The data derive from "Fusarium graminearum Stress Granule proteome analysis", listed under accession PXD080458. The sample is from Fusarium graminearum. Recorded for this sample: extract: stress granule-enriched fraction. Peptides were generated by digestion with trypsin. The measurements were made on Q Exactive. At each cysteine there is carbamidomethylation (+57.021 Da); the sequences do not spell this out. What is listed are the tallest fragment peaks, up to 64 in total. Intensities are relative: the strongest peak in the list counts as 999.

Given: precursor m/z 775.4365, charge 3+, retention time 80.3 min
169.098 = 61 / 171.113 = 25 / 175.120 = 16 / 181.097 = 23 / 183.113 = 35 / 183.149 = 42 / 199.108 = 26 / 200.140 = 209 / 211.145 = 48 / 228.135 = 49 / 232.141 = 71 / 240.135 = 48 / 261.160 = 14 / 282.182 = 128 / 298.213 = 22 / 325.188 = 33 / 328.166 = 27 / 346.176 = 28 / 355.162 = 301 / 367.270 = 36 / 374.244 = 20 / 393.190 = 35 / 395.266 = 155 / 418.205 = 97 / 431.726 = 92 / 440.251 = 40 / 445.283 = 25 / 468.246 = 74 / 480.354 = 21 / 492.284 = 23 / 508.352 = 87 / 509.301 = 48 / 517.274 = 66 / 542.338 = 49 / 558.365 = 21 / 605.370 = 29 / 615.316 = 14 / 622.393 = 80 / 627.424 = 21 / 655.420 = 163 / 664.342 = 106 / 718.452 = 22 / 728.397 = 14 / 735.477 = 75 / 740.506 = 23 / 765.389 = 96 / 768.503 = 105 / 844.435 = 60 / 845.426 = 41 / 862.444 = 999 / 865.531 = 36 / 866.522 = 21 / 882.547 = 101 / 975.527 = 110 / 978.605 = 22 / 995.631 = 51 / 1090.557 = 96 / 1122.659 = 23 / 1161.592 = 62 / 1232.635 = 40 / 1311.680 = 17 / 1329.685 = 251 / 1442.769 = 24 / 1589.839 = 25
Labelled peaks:
862.444	y8
355.162	PAAD internal
1329.685	y13
200.140	a2
655.420	PIALIF internal
395.266	LPIA internal
282.182	PIA internal
975.527	y9
664.342	y6
882.547	b8
418.205	y4
1090.557	y10
765.389	y7
431.726	y8^2
508.352	PIALI internal
622.393	b6
735.477	b7
468.246	PAADI internal
232.141	y2
517.274	y5
1161.592	y11
169.098	PA internal
844.435	y8-H2O
995.631	b9
228.135	b2
211.145	LP internal
240.135	PAA internal
183.149	LP-CO internal
1232.635	y12
325.188	b3
605.370	b6-NH3
346.176	PTF internal
328.166	PTF-H2O internal
199.108	PT internal
445.283	ALIF internal
171.113	PT-CO internal
1589.839	y15
1442.769	y14
492.284	b5-NH3
181.097	y3^2
298.213	IAL internal
978.605	b9-NH3
718.452	b7-NH3
374.244	LIF internal
1311.680	y13-H2O
175.120	y1
261.160	IF internal
Peptide: NLPIALIFLPAADIPTFVGEGR, confident, 99%
Modified residues: none | Elemental formula: C110H174N26O29 | Calculated monoisotopic mass: 2323.2940 Da | Protein: ATP phosphoribosyltransferase (FUG_LOCUS580644, A0A2H3G4L5) | Location: 49-70 | Taxon: Gibberella zeae | Neutral mass: 2323.288 Da